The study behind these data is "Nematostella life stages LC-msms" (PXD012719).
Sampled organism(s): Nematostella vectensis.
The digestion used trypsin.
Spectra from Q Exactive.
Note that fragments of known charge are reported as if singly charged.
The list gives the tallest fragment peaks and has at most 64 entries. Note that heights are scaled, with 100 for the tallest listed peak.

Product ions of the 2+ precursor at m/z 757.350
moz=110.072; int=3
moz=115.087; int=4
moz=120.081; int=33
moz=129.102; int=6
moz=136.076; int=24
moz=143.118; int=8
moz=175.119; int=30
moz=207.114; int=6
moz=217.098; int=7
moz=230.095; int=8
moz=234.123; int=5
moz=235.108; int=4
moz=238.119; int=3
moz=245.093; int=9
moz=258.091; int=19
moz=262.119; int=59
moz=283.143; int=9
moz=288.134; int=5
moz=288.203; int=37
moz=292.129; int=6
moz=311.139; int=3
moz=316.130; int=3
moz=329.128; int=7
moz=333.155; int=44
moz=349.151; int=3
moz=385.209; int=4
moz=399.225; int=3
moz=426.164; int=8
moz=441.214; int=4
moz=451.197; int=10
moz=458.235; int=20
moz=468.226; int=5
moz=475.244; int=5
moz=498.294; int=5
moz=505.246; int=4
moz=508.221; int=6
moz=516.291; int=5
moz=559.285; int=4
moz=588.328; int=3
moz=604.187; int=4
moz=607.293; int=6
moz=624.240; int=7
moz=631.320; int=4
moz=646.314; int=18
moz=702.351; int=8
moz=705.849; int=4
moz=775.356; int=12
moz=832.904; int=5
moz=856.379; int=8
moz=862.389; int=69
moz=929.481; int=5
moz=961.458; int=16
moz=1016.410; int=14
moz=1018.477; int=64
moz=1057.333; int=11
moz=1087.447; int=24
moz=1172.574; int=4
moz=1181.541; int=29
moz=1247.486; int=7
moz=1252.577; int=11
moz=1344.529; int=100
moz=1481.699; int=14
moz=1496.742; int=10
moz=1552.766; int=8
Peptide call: FNAYGVSESTPADR
Match confidence: near certain, 99%
Modified residues: none; Calculated monoisotopic mass: 1512.6845 Da; Matched intensity: 53%; Bonds covered: 10 of 13; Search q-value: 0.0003; Taxon: Nematostella vectensis; Neutral mass: 1512.685 Da
Peak annotations:
moz=110.072; int=3; annotation=none
moz=115.087; int=4; annotation=none
moz=120.081; int=33; annotation=imm(F)
moz=129.102; int=6; annotation=none
moz=136.076; int=24; annotation=imm(Y)
moz=143.118; int=8; annotation=none
moz=175.119; int=30; annotation=y1
moz=207.114; int=6; annotation=internal-AY-CO
moz=217.098; int=7; annotation=none
moz=230.095; int=8; annotation=none
moz=234.123; int=5; annotation=a2
moz=235.108; int=4; annotation=internal-AY
moz=238.119; int=3; annotation=none
moz=245.093; int=9; annotation=b2-NH3
moz=258.091; int=19; annotation=none
moz=262.119; int=59; annotation=b2
moz=283.143; int=9; annotation=none
moz=288.134; int=5; annotation=none
moz=288.203; int=37; annotation=none
moz=292.129; int=6; annotation=internal-AYG
moz=311.139; int=3; annotation=none
moz=316.130; int=3; annotation=b3-NH3
moz=329.128; int=7; annotation=none
moz=333.155; int=44; annotation=b3
moz=349.151; int=3; annotation=internal-NAY
moz=385.209; int=4; annotation=none
moz=399.225; int=3; annotation=none
moz=426.164; int=8; annotation=none
moz=441.214; int=4; annotation=y4-NH3
moz=451.197; int=10; annotation=none
moz=458.235; int=20; annotation=y4
moz=468.226; int=5; annotation=none
moz=475.244; int=5; annotation=none
moz=498.294; int=5; annotation=none
moz=505.246; int=4; annotation=none
moz=508.221; int=6; annotation=none
moz=516.291; int=5; annotation=none
moz=559.285; int=4; annotation=y5
moz=588.328; int=3; annotation=none
moz=604.187; int=4; annotation=none
moz=607.293; int=6; annotation=none
moz=624.240; int=7; annotation=none
moz=631.320; int=4; annotation=none
moz=646.314; int=18; annotation=y6
moz=702.351; int=8; annotation=none
moz=705.849; int=4; annotation=none
moz=775.356; int=12; annotation=y7
moz=832.904; int=5; annotation=none
moz=856.379; int=8; annotation=none
moz=862.389; int=69; annotation=y8
moz=929.481; int=5; annotation=none
moz=961.458; int=16; annotation=y9
moz=1016.410; int=14; annotation=none
moz=1018.477; int=64; annotation=y10
moz=1057.333; int=11; annotation=none
moz=1087.447; int=24; annotation=none
moz=1172.574; int=4; annotation=none
moz=1181.541; int=29; annotation=y11
moz=1247.486; int=7; annotation=none
moz=1252.577; int=11; annotation=y12
moz=1344.529; int=100; annotation=none
moz=1481.699; int=14; annotation=none
moz=1496.742; int=10; annotation=none
moz=1552.766; int=8; annotation=none